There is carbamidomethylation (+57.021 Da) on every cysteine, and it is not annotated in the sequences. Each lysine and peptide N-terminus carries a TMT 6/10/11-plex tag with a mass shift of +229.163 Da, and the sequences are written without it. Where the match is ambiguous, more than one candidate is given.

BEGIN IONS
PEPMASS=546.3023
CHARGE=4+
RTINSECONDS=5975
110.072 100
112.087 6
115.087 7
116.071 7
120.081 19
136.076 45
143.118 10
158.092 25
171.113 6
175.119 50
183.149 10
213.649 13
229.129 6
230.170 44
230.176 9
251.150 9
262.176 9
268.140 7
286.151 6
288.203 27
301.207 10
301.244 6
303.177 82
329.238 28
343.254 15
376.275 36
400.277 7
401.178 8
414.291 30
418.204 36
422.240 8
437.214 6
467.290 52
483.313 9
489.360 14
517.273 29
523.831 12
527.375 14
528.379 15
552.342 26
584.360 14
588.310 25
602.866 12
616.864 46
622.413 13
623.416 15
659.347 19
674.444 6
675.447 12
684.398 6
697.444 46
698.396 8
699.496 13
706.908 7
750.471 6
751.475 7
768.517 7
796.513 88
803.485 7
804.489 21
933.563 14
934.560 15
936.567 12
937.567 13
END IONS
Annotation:
* 175.119 = y1 +R
* 303.177 = y3 +GA
* 418.204 = y4 +D
* 517.273 = y5 +V
* 588.310 = y6 +A
* 659.347 = y7 +A
* 343.254 = b1 +L
* 414.291 = b2 +A
* 483.313 = b3 +S[Dehydrated]
* 584.360 = b4 +T
* 697.444 = b5 +L
* 796.513 = b6 +V
* 933.563 = b7 +H
* 467.290 = b7^2+
* 523.831 = b8^2+ +L
* 552.342 = b9^2+ +G
* 616.864 = b10^2+ +E
* 698.396 = b11^2+ +Y
* 158.092 = y1-17
* 229.129 = y2-17
* 286.151 = y3-17
* 401.178 = y4-17
* 768.517 = a6
* 143.118 = int LG-28
* 171.113 = int LG
* 251.150 = int HL
* 437.214 = int HLGE
* 110.072 = immonium H
* 112.087 = immonium R-17
* 136.076 = immonium Y
* 230.170 = cleaved tag
* 934.560 = b7 iso1
Matches:
1. LAS[Dehydrated]TLVHLGEYQAAVDGAR, 0.80
2. LAST[Dehydrated]LVHLGEYQAAVDGAR, 0.10
The peaks do not settle the modification site.
Taxon: Homo sapiens

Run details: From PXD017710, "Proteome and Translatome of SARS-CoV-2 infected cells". The sample comes from Homo sapiens. The sample: run type: fraction series; material: cells; fraction: 7. Protease for the digest: trypsin. Spectra from Q Exactive HF, fragmentation method HCD.